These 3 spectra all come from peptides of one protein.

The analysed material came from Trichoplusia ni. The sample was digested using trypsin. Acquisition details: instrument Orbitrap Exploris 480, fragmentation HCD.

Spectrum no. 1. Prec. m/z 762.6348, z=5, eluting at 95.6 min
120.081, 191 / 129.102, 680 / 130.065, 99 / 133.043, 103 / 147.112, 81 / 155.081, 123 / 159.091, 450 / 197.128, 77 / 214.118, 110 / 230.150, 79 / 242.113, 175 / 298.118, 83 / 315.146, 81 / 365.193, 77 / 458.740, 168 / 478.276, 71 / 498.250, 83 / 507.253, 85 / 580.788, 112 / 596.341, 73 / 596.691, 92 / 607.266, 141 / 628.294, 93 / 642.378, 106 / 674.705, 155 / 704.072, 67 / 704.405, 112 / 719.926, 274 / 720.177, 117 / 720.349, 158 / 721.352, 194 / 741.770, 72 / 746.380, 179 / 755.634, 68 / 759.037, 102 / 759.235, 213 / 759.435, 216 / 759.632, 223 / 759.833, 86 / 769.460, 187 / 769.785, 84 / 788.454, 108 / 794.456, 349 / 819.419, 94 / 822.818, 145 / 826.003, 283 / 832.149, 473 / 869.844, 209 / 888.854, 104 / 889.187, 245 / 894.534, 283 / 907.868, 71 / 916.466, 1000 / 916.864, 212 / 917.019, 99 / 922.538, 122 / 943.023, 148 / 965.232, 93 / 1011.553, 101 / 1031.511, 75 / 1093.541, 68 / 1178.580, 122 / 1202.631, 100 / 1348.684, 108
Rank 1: RSVQRVQTLLGSLVLHHGQLTGIIGTKPVLSGGSGDK
Certainty: 99%
Fragment matches: y1-H2O at 129.102, y1 at 147.112, internal PV at 197.128, internal TK at 230.150, y10²⁺ at 458.740, b8²⁺ at 478.276, b16³⁺ at 596.691, y7 at 607.266, b17³⁺ at 642.378, y21³⁺ at 674.705, b19³⁺ at 704.072, b19³⁺ isotope at 704.405, b13²⁺ at 719.926, y8 at 720.349, b20³⁺ at 741.770, parent-H2O⁵⁺ at 759.037, parent-NH3⁵⁺ at 759.235, parent-NH3⁵⁺ isotope at 759.435, parent-NH3⁵⁺ 2nd isotope at 759.632, parent-NH3⁵⁺ 3rd isotope at 759.833, b14²⁺ at 769.460, b22³⁺ at 794.456, y9 at 819.419, b15²⁺ at 826.003, b23³⁺ at 832.149, b24³⁺ at 869.844, b25³⁺ at 888.854, b25³⁺ isotope at 889.187, b16²⁺ at 894.534, y10 at 916.466, b26³⁺ at 922.538, y20²⁺ at 943.023, b27³⁺ at 965.232, y21²⁺ at 1011.553, y13 at 1202.631

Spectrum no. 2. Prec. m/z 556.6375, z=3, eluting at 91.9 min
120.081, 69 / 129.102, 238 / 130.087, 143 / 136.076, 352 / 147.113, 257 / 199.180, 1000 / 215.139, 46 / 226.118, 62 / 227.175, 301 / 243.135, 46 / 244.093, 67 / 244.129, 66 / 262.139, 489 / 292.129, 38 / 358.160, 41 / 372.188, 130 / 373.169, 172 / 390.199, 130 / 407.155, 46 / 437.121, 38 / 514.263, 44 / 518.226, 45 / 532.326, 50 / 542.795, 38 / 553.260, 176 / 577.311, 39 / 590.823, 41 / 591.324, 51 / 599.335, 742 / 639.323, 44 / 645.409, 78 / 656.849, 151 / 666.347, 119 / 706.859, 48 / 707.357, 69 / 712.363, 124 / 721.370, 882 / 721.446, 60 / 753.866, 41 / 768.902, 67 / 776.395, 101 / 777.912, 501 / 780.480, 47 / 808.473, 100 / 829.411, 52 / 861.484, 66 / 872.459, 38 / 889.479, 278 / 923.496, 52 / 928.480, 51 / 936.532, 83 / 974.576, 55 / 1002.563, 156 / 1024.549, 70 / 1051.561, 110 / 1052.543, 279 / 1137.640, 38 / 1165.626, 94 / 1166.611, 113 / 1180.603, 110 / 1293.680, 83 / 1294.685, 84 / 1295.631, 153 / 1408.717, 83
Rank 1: LLEDLRVYLYQDK
Certainty: 99%
Fragment matches: y1-H2O at 129.102, y1-NH3 at 130.087, Imm-Y at 136.076, y1 at 147.113, a2 at 199.180, internal LE-CO at 215.139, b2 at 227.175, internal LE at 243.135, internal QD at 244.093, y2-H2O at 244.129, y2 at 262.139, internal YQ at 292.129, internal LED at 358.160, y3-H2O at 372.188, y3-NH3 at 373.169, y3 at 390.199, internal YQD at 407.155, internal EDLR at 514.263, internal LRVY at 532.326, y8²⁺ at 542.795, y4 at 553.260, y9-NH3²⁺ at 590.823, y9-NH3²⁺ isotope at 591.324, y9²⁺ at 599.335, y10²⁺ at 656.849, y5 at 666.347, y11-H2O²⁺ at 712.363, y11²⁺ at 721.370, y12-H2O²⁺ at 768.902, y12²⁺ at 777.912, y6 at 829.411, y7 at 928.480, b8 at 1002.563, y10-H2O at 1294.685

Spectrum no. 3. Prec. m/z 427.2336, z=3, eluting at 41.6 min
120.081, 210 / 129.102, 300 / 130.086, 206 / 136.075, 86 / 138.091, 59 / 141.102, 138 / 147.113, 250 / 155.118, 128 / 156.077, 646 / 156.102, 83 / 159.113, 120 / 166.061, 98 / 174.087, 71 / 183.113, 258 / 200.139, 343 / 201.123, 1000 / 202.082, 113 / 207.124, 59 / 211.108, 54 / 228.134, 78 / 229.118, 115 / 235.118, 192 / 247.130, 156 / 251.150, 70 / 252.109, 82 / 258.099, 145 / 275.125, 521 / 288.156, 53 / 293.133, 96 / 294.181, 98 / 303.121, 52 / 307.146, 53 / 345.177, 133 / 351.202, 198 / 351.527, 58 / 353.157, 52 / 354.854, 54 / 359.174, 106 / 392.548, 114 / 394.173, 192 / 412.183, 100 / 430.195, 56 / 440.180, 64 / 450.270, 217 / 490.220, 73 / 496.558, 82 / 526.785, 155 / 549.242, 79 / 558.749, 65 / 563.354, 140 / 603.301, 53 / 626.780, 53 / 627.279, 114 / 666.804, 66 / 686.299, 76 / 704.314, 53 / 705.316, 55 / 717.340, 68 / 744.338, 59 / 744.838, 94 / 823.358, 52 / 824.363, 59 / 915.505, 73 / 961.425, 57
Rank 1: NLHNTHLVGFK
Certainty: 99%
Fragment matches: Imm-F at 120.081, y1-H2O at 129.102, y1-NH3 at 130.086, y1 at 147.113, a2 at 200.139, b2-NH3 at 211.108, b2 at 228.134, y2 at 294.181, y3 at 351.202, y9³⁺ at 351.527, internal HNT at 353.157, b6²⁺ at 359.174, y4 at 450.270, y9²⁺ at 526.785, y5 at 563.354, b6 at 717.340, y8 at 915.505

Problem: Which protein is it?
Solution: Conserved oligomeric Golgi complex subunit 1 (LOC113503349, A0A7E5WK17).

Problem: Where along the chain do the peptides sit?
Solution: NLHNTHLVGFK (82-92), LLEDLRVYLYQDK (508-520), RSVQRVQTLLGSLVLHHGQLTGIIGTKPVLSGGSGDK (819-855).

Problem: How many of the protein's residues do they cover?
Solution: The covered part amounts to 61 of 937 residues (7%).